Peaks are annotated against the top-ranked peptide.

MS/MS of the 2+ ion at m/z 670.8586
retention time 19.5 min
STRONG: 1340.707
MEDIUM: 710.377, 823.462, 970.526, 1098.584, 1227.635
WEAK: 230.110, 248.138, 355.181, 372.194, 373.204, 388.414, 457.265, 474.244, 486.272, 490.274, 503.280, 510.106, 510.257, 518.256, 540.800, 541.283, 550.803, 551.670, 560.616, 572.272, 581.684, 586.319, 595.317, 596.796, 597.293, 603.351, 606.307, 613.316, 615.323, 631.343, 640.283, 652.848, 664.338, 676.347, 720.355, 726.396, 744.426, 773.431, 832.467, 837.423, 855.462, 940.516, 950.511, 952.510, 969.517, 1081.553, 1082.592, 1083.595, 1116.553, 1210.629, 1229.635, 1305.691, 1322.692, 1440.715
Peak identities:
- y3, 373.204
- y4, 510.257
- y5, 597.293
- y6, 710.377
- y7, 823.462
- y8, 970.526
- y9, 1098.584
- y10, 1227.635
- b4, 518.256
- b5, 631.343
- b6, 744.426
- y8-H2O, 952.510
- y9-NH3, 1081.553
- y9-NH3++, 541.283
- b8-H2O, 950.511
- precursor, 1340.707
Match: IEQFLISHPEK, 99%
Explained intensity: 81% | Cleavages seen: 8 of 10 | Observed mass: 1339.703 Da

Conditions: The material is from Periconia digitata. Mycelium ground in liquid nitrogen, sequential Tris/NaCl/urea/guanidine extraction, reduction, alkylation, trypsin digestion, C18 cleanup; nanoUHPLC timsTOF Pro PASEF DDA, Aurora C18 column, 57 min gradient. The sample: strain: Y3 (CNCM I-4278); material: mycelium. For digestion, trypsin was used. The experiment used timsTOF Pro as its mass spectrometer.